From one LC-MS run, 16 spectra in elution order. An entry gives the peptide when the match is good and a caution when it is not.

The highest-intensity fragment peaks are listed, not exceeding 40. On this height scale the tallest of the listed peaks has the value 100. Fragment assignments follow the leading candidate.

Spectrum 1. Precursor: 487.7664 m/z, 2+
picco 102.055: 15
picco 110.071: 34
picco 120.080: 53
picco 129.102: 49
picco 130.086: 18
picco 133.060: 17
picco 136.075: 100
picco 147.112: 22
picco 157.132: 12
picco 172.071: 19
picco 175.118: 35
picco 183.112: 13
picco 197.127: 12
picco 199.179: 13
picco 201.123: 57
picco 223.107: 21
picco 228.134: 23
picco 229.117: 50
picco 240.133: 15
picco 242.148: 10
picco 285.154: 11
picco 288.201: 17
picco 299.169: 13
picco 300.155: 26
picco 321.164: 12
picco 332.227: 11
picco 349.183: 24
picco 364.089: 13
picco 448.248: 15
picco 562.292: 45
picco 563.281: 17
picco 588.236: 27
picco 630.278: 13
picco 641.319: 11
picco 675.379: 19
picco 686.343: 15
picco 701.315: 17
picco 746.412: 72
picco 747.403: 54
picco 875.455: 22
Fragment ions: {"y7": 746.412, "a2": 201.123, "b2": 229.117, "y5": 562.292, "y1": 175.118, "b3": 300.155, "y3": 349.183, "y8": 875.455, "y6": 675.379, "y4": 448.248, "int(AIN)": 299.169}
Candidate: VQ(+0.98)AINVSSR
Probability: 99%
Chemical formula: C40H71N13O15
Precursor mass error: -1.0 ppm
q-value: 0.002

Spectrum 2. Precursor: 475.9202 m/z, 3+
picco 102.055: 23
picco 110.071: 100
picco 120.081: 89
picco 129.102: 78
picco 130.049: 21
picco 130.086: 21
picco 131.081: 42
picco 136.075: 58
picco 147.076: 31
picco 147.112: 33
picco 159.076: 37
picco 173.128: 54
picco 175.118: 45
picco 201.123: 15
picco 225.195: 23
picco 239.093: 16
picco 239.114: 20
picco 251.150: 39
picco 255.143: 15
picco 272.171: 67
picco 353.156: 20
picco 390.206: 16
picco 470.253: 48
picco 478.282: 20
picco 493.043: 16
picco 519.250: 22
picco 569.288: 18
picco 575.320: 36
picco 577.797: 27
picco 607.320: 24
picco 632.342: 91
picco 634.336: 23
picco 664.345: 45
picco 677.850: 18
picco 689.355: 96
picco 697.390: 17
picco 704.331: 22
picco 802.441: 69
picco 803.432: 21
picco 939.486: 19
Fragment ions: {"imm H": 110.071, "y6": 689.355, "y5": 632.342, "y7": 802.441, "int(SI-28)": 173.128, "y8(2+)": 470.253, "y1": 175.118, "a2": 131.081, "int(HL)": 251.150, "b2": 159.076, "y10(2+)": 577.797, "y11(2+)": 634.336, "imm E": 102.055, "y4": 519.250, "int(NTH)": 353.156, "int(TH)": 239.114, "y8": 939.486, "y12(2+)": 677.850, "y10-17(2+)": 569.288, "y3": 390.206, "int(SI)": 201.123}
Candidate: ASINTHLGIEQSR
Probability: 99%
Chemical formula: C59H100N20O21
Precursor mass error: +1.1 ppm
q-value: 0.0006

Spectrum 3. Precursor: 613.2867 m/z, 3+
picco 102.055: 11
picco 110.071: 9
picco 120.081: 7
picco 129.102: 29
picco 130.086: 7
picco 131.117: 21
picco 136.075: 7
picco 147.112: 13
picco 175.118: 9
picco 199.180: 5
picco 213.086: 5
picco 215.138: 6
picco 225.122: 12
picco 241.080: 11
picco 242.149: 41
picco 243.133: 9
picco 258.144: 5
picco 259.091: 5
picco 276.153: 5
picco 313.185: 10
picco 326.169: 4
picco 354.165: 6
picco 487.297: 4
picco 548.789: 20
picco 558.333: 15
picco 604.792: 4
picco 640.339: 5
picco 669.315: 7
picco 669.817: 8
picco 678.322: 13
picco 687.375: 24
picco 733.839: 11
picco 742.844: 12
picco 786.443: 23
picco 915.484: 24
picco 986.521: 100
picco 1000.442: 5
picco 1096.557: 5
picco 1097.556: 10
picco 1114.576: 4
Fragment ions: {"y1-18": 129.102, "y1": 147.112, "y11(2+)": 678.322, "y12(2+)": 742.844, "b2": 241.080, "a1": 102.055, "y12-18(2+)": 733.839, "y9": 1097.556, "imm H": 110.071, "y11-18(2+) 13C": 669.817, "y11-18(2+)": 669.315, "y1-17": 130.086, "b3": 354.165, "y5": 640.339, "a2": 213.086, "y2-18": 258.144, "y2": 276.153, "a3": 326.169, "y10-18(2+)": 604.792}
Candidate: EQ(-17.03)LEEEEEAKHNLEK
Probability: 70%

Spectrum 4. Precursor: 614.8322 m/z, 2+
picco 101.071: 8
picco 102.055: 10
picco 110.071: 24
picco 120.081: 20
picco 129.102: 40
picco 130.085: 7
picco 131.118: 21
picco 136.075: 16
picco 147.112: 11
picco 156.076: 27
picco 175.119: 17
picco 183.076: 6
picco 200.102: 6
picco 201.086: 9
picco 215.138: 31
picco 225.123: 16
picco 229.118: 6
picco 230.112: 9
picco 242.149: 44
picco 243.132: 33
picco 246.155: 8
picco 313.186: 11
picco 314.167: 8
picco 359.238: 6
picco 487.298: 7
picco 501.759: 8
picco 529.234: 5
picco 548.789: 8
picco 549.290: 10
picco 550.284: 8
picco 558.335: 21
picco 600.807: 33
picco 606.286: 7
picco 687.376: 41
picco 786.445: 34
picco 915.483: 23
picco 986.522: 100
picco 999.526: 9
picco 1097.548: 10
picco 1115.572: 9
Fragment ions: {"y9": 986.522, "b2": 242.149, "y6": 687.376, "y7": 786.445, "y8": 915.483, "y5": 558.335, "y1": 175.119, "b2-17": 225.123, "b3": 313.186, "y10-18(2+) 13C": 549.290, "imm E": 102.055, "y10-17": 1097.548, "int(AE)": 201.086, "y10-18(2+)": 548.789, "imm Q": 101.071, "y2": 246.155, "y4": 487.298, "int(QA)": 200.102, "y3": 359.238, "int(AE-18)": 183.076, "int(EV)": 229.118}
Candidate: IQAEVEAQLAR isolated at M+1
Probability: 80%
Close rivals: IQ(+0.98)AEVEAQLAR (prob. 10%)

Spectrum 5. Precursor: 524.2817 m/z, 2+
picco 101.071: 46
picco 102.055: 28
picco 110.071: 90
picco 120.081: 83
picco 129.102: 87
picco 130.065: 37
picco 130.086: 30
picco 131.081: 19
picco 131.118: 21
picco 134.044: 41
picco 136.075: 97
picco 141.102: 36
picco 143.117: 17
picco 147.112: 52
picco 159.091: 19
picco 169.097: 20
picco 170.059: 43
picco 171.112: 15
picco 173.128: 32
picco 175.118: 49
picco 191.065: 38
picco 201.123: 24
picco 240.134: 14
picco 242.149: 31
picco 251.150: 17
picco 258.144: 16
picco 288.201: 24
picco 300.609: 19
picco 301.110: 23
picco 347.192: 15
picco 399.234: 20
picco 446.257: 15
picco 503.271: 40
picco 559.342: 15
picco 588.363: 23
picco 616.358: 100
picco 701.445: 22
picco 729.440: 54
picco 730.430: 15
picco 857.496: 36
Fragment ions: {"b5": 616.358, "imm F": 120.081, "b6": 729.440, "imm Q": 101.071, "y1": 134.044, "b4": 503.271, "y2": 191.065, "b7": 857.496, "a5": 588.363, "y3-18": 301.110, "a6": 701.445}
Candidate: RAQFILQGD
Probability: 99%
Chemical formula: C46H74N14O14
Precursor mass error: -2.0 ppm
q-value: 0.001

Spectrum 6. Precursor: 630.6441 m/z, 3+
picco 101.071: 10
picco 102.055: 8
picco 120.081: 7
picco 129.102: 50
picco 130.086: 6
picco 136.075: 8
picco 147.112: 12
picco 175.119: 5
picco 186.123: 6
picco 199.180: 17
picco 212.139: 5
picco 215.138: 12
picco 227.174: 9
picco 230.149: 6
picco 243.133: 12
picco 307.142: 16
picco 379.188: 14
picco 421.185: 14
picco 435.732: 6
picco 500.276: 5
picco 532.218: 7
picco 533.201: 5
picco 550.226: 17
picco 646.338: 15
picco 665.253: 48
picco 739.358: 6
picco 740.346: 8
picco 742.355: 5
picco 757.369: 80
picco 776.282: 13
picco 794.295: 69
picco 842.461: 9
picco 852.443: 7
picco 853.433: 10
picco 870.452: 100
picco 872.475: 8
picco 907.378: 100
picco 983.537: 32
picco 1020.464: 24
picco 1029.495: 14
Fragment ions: {"b7": 870.452, "y7": 907.378, "b6": 757.369, "y6": 794.295, "y1-18": 129.102, "y5": 665.253, "b8": 983.537, "y8": 1020.464, "int(II-28)": 199.180, "y4": 550.226, "y2": 307.142, "b6(2+)": 379.188, "y3": 421.185, "y6-18": 776.282, "y1": 147.112, "int(LE)": 243.133, "int(LE-28)": 215.138, "imm Q": 101.071, "b7-17": 853.433, "int(II)": 227.174, "a7": 842.461, "b6-17": 740.346, "imm E": 102.055, "b7-18": 852.443, "y4-18": 532.218, "b7(2+)": 435.732, "y1-17": 130.086, "b6-18": 739.358, "y4-17": 533.201}
Candidate: KLEEEQIILEDQ(+0.98)NC(+57.02)K
Probability: 90%
Close rivals: KLEEEQIILEDQN(+0.98)C(+57.02)K (prob. 5%)
Chemical formula: C79H132N20O31S
Precursor mass error: +0.9 ppm
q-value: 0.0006

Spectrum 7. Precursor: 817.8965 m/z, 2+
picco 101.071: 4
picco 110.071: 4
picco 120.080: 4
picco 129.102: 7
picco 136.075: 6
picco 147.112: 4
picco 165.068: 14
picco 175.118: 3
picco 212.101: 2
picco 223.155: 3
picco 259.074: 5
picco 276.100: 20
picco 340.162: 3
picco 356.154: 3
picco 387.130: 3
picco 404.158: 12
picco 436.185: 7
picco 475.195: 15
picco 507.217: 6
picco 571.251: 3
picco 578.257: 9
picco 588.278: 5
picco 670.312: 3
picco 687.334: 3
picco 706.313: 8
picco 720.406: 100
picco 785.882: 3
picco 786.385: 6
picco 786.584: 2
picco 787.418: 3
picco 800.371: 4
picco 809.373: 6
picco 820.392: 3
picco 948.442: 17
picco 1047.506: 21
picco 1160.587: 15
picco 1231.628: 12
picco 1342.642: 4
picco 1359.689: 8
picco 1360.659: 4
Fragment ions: {"y9": 1047.506, "b2": 276.100, "y8": 948.442, "y10": 1160.587, "b4": 475.195, "b3": 404.158, "y11": 1231.628, "y5": 578.257, "y12": 1359.689, "y6": 706.313, "y3": 436.185, "y1-18": 129.102, "parent-17(2+)": 809.373, "y4": 507.217, "b5": 588.278, "b2-17": 259.074, "imm Q": 101.071, "y1": 147.112, "b3-64": 340.162, "b6-17": 670.312, "b3-17": 387.130, "b5-17": 571.251, "b2-64": 212.101}
Candidate: M(+15.99)QQALVQ(+0.98)LQAAC(+57.02)EK
Probability: 75%
Close rivals: M(+15.99)QQALVQLQ(+0.98)AAC(+57.02)EK (prob. 15%)

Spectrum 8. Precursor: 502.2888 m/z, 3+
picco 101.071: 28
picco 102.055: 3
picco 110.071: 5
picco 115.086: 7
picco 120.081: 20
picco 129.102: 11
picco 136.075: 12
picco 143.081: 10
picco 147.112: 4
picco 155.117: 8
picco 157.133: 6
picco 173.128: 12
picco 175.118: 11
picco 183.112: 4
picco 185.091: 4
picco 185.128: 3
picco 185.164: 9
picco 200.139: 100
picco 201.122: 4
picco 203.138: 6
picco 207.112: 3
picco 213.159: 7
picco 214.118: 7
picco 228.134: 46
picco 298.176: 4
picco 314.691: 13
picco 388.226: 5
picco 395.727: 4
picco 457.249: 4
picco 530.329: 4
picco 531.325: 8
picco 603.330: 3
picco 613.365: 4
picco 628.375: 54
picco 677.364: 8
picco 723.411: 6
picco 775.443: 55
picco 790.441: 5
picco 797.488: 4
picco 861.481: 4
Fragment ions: {"y1-18": 129.102, "y5": 677.364, "y1": 147.112, "b6": 613.365, "y10(2+)": 603.330, "imm E": 102.055}
Candidate: VKASNIITEC(+57.02)KLK isolated at M+1
Probability: 55%

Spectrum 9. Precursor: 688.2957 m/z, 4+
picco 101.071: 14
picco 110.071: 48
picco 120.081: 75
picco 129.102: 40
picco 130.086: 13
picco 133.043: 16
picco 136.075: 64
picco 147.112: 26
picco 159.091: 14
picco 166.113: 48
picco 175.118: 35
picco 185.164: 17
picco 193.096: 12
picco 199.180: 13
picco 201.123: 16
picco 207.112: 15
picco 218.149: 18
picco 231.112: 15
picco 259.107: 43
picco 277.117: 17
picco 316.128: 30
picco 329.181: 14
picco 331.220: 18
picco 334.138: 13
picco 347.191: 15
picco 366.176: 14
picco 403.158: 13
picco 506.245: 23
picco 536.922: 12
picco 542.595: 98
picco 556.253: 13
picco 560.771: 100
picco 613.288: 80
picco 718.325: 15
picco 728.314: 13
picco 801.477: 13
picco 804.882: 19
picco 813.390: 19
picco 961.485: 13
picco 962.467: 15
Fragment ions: {"y9(2+)": 560.771, "y13(3+)": 542.595, "y15(3+)": 613.288, "imm F": 120.081, "imm Y": 136.075, "imm H": 110.071, "y2(2+)": 166.113, "b2-18": 259.107, "y1": 175.118, "b3-18": 316.128, "int(DPHR)": 506.245, "y13-17(2+)": 804.882, "y13(2+)": 813.390, "y2": 331.220, "b2": 277.117, "int(PDPHRD)": 718.325, "b4-18": 403.158, "b3": 334.138, "y18(3+)": 728.314}
Candidate: (+27.99)-FTGSFDDDPDPHRDPYGEEVDRR
Probability: 40%

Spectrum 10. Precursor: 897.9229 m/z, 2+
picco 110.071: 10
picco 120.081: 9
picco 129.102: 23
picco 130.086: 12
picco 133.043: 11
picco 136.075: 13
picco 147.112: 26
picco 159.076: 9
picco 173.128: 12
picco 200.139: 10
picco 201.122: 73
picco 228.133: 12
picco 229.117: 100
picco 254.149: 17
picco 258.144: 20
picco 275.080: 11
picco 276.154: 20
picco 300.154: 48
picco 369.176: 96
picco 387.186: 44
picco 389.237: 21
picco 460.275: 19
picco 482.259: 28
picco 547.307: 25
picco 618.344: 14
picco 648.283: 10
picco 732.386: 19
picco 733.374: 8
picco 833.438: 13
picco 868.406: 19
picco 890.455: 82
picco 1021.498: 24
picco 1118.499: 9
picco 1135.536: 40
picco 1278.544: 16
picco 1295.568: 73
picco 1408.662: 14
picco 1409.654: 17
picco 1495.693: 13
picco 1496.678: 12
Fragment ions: {"b2": 229.117, "b4-18": 369.176, "y9": 890.455, "a2": 201.122, "y12": 1295.568, "b3": 300.154, "b4": 387.186, "y11": 1135.536, "b5-18": 482.259, "y1": 147.112, "y5": 547.307, "y10": 1021.498, "y1-18": 129.102, "y3": 389.237, "y2-18": 258.144, "y2": 276.154, "y4": 460.275, "y7": 732.386, "y13 13C": 1409.654, "y12-17": 1278.544, "y6": 618.344, "y13": 1408.662, "y8": 833.438, "y14": 1495.693, "y1-17": 130.086, "int(C(+57.02)N)": 275.080, "imm C(cam)": 133.043, "y12(2+)": 648.283, "int(AS)": 159.076}
Candidate: N(+0.98)IASIC(+57.02)NMGTNASALEK
Probability: 98%
Chemical formula: C72H123N21O28S2
Precursor mass error: +1.4 ppm
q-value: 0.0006

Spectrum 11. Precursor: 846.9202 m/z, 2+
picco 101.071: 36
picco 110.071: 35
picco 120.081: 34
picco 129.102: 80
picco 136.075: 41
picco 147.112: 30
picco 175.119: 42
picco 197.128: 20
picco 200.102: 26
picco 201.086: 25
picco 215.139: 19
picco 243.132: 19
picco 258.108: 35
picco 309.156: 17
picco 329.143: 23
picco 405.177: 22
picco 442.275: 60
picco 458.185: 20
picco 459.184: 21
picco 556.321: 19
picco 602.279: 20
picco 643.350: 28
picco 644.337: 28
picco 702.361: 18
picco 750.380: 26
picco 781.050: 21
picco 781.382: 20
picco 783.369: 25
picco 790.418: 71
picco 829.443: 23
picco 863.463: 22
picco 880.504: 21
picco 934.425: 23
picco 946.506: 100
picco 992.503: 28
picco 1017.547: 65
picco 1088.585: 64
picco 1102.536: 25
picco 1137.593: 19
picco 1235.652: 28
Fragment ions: {"y9": 946.506, "y7": 790.418, "y10": 1017.547, "y11": 1088.585, "y4": 442.275, "y1": 175.119, "imm Q": 101.071, "int(Q(+0.98)Q)": 258.108, "imm F": 120.081, "y12": 1235.652, "y6": 643.350, "int(AAG)": 200.102, "b2": 201.086, "b3": 329.143, "int(QEF)": 405.177, "b4": 458.185, "y5": 556.321}
Candidate: AQ(+0.98)QEFAAGVFSNPAVR
Probability: 80%
Close rivals: AQQ(+0.98)EFAAGVFSNPAVR (prob. 20%)

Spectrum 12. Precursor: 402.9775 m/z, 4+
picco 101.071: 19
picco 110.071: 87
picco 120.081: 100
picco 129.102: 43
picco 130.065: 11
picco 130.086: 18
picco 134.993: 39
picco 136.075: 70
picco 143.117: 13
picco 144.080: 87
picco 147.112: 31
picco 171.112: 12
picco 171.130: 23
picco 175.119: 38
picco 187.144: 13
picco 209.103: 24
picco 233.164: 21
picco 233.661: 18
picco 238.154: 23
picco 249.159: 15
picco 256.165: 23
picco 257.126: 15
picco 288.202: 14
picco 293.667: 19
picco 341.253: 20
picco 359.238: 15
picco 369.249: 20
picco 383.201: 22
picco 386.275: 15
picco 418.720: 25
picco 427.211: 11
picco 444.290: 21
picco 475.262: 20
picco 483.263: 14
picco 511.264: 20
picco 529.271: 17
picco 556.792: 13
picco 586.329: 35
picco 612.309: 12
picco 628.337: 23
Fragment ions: {"imm H": 110.071, "imm Y": 136.075, "a1": 129.102, "y1": 147.112, "y8(2+)": 418.720, "int(AH)": 209.103, "b2": 256.165, "b2-18": 238.154, "y6": 628.337, "y7(2+)": 383.201, "b3": 369.249, "y5-18": 511.264, "a3": 341.253, "y9(2+)": 475.262, "imm Q": 101.071, "y1-17": 130.086, "y5": 529.271, "b4(2+)": 249.159, "y10(2+)": 556.792, "int(VA-28)": 143.117, "int(VA)": 171.112, "y11-17(2+)": 612.309}
Candidate: (+27.99)-KVIQYLAHVASSHK
Probability: 55%
Close rivals: K(+27.99)VIQYLAHVASSHK (prob. 30%)

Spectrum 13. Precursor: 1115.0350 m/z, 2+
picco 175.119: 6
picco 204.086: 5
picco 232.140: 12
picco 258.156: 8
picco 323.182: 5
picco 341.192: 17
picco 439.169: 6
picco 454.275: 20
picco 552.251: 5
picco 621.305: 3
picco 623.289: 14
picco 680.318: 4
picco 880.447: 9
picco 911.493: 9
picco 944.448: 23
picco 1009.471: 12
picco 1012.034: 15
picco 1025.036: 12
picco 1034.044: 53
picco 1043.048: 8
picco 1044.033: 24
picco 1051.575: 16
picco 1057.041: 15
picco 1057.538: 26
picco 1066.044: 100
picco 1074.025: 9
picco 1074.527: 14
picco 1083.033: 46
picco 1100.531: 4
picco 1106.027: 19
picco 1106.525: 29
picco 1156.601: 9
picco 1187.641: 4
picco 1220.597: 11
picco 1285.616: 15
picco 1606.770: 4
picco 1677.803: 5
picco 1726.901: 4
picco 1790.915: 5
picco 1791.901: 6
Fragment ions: {"parent-64(2+)": 1083.033, "parent-17(2+)": 1106.525, "y9": 1057.538, "y8": 944.448, "b4-18": 454.275, "parent-18(2+)": 1106.027, "b3-18": 341.192, "b11": 1285.616, "b5": 623.289, "y2": 232.140, "b9": 1009.471, "y10": 1220.597, "y8-64": 880.447, "y10-64": 1156.601, "b2": 258.156, "y1": 175.119, "y14": 1606.770, "y5": 621.305}
Candidate: RTTLC(+47.98)GTLDYLPPEM(+15.99)IEGR
Probability: 40%

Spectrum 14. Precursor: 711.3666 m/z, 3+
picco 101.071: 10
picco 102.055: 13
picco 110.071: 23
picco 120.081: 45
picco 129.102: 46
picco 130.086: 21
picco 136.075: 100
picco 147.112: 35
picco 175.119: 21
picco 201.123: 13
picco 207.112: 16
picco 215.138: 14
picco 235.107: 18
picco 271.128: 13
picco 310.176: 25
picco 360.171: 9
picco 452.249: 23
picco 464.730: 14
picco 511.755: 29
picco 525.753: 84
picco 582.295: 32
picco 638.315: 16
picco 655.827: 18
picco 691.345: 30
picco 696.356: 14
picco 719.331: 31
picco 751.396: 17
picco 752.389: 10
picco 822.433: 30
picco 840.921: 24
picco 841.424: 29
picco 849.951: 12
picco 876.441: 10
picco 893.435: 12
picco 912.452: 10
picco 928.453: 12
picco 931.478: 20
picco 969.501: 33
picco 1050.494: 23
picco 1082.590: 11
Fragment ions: {"imm Y": 136.075, "b8(2+)": 525.753, "y1-18": 129.102, "imm F": 120.081, "y1": 147.112, "y9": 969.501, "b9(2+)": 582.295, "b5": 719.331, "b11(2+)": 691.345, "y8": 822.433, "b14(2+) 13C": 841.424, "y2": 310.176, "b14(2+)": 840.921, "y4": 452.249, "b8": 1050.494, "imm H": 110.071, "y1-17": 130.086, "y16(2+)": 931.478, "b10(2+)": 655.827, "int(AY)": 235.107, "y7": 751.396, "y6": 638.315, "int(AY-28)": 207.112, "imm E": 102.055, "b2": 271.128, "y15(2+)": 849.951, "y10": 1082.590, "b15(2+)": 876.441, "b5(2+)": 360.171}
Candidate: (+27.99)-ELYERPPHLFAIADAAYK
Probability: 85%
Chemical formula: C100H146N24O28
Precursor mass error: +1.9 ppm
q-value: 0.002

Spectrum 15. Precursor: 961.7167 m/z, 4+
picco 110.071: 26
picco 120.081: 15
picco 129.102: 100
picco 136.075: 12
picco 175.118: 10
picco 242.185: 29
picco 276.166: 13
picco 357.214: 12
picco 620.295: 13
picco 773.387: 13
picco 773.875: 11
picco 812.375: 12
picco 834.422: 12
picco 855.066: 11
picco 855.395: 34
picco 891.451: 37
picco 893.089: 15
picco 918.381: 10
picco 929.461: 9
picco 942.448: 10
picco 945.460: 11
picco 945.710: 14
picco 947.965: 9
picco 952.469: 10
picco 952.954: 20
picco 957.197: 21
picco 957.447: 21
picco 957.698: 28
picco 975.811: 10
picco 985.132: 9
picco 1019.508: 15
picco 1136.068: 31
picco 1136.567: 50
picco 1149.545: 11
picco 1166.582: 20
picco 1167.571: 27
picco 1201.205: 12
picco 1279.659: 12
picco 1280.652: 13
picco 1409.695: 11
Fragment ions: {"y19(2+) 13C": 1136.567, "y8": 891.451, "b22(3+) 13C": 855.395, "y19(2+)": 1136.068, "b2": 242.185, "imm H": 110.071, "y10": 1166.582, "y9": 1019.508, "imm F": 120.081, "y5": 620.295, "y13(2+)": 773.387, "y2": 276.166, "y11 13C": 1280.652, "y11": 1279.659, "y7": 834.422, "b3": 357.214, "b22(3+)": 855.066, "y10-17": 1149.545, "y1": 175.118}
Candidate: LKN(+0.98)GNM(+15.99)NEPAENNKPELTWVHEIFQGTLTNETR isolated at M+2
Probability: 80%

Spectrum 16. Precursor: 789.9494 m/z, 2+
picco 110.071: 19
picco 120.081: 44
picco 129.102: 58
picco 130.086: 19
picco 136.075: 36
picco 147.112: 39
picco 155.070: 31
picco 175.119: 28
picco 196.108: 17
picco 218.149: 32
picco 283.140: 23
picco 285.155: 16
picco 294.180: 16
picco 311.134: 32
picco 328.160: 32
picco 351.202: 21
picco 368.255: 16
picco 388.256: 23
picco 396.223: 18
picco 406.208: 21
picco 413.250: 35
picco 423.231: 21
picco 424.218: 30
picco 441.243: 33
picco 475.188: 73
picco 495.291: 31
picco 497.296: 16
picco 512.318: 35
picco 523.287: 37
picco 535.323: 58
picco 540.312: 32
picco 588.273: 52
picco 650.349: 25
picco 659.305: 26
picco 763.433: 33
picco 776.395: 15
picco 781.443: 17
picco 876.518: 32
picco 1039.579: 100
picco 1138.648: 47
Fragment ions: {"y9": 1039.579, "y5": 535.323, "a1": 129.102, "y10": 1138.648, "imm F": 120.081, "y1": 147.112, "b5-17": 523.287, "imm Y": 136.075, "a5": 512.318, "a4": 413.250, "b4": 441.243, "y7": 763.433, "y2": 218.149, "b3": 328.160, "y8": 876.518, "b3-17": 311.134, "b5": 540.312, "b4-17": 424.218, "y6": 650.349, "y4": 388.256, "b4-18": 423.231, "y1-17": 130.086, "b2-18": 196.108, "int(GNL)": 285.155}
Candidate: (+27.99)-KGNLVYIIDFGLAK
Probability: 75%
Close rivals: K(+27.99)GNLVYIIDFGLAK (prob. 10%)

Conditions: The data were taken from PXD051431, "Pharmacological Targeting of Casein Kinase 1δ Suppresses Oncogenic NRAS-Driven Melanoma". The origin of the sample is Homo sapiens. The study asks how oncogenic NRAS Q61 mutants are stabilised in melanoma and identifies CK1δ and the deubiquitinase USP46 as regulators. Tandem affinity purification coupled to mass spectrometry was used to find interactors of FLAG-S-tagged NRAS Q61R and USP46, compared with an empty vector control, in melanoma cells. Sample conditions: material: cells; treatment: bait: FLAG-S-USP46; extract: tandem affinity purification (anti-FLAG then S-protein). Enzyme used for proteolysis: trypsin. Mass spectrometer Q Exactive, fragmentation HCD.